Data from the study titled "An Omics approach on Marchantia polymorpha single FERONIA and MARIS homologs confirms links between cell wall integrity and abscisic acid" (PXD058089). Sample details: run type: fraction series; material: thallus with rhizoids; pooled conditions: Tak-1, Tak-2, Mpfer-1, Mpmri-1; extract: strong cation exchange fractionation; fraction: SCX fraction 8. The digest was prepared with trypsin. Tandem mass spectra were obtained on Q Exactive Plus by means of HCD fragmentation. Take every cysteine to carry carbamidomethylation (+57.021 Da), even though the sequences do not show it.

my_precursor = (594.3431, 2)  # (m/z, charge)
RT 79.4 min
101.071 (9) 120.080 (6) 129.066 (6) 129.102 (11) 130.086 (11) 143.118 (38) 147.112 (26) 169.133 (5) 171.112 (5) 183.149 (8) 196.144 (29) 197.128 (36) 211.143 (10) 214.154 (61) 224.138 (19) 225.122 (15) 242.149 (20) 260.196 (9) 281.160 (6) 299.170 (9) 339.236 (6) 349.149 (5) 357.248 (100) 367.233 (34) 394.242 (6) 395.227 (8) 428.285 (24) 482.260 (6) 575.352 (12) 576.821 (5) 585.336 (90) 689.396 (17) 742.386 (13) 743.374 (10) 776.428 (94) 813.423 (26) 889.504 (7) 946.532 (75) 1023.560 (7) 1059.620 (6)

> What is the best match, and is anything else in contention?
#1 QLGISNFAPLK	99%

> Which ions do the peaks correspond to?
101.071 = a1, 120.080 = F immonium, 129.102 = y1-H2O, 130.086 = y1-NH3, 143.118 = internal LG-CO, 147.112 = y1, 171.112 = internal LG, 183.149 = internal PL-CO, 211.143 = internal PL, 214.154 = a2, 224.138 = b2-H2O, 225.122 = b2-NH3, 242.149 = b2, 260.196 = y2, 281.160 = b3-H2O, 299.170 = b3, 339.236 = y3-H2O, 349.149 = internal SNF, 357.248 = y3, 394.242 = b4-H2O, 395.227 = b4-NH3, 428.285 = y4, 482.260 = b5-NH3, 575.352 = y5, 585.336 = precursor-H2O++, 689.396 = y6, 742.386 = b7-H2O, 743.374 = b7-NH3, 776.428 = y7, 813.423 = b8-H2O, 889.504 = y8, 946.532 = y9, 1023.560 = b10-H2O, 1059.620 = y10

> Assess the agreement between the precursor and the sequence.
Expected m/z 594.3428; deviation +0.5 ppm.